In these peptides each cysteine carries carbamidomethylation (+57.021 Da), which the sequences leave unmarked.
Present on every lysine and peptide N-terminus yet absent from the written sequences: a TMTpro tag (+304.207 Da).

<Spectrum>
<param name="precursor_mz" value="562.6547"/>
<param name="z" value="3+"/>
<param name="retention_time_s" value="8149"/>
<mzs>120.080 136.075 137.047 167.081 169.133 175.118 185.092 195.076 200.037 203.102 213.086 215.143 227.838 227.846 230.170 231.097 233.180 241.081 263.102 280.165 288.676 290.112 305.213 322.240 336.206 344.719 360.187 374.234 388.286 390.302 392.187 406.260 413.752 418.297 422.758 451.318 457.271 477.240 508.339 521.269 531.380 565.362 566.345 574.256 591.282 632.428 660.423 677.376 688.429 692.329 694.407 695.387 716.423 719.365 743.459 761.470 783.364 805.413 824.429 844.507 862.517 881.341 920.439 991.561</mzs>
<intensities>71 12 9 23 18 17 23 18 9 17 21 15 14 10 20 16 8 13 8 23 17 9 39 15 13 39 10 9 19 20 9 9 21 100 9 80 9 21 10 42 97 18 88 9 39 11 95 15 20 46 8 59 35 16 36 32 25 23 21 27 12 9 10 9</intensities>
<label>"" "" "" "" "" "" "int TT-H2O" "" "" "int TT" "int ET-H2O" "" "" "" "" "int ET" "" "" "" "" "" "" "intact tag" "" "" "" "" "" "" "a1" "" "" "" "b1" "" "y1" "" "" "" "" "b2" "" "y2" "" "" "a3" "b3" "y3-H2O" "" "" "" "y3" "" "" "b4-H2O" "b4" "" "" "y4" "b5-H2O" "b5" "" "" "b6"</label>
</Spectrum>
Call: LLETTEEDK [firm]
Modified residues: only the fixed ones
Chemical formula: C61[13C]14H126N12[15N]4O26
Calculated mass: 1684.9380 Da
Precursor error: +2.5 ppm
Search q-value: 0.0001
From protein: tRNA methyltransferase 10 homolog C (TRMT10C, Q7L0Y3)
Position in protein: 165-173
Taxon: Homo sapiens
Observed mass: 1684.942 Da

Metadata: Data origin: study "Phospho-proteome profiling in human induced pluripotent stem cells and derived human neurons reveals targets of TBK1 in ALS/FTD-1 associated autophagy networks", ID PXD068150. Derived from Homo sapiens. Experimental condition: method: TMTpro 18-plex, Orbitrap HCD MS2. Proteolysis: trypsin. Fragmentation = HCD.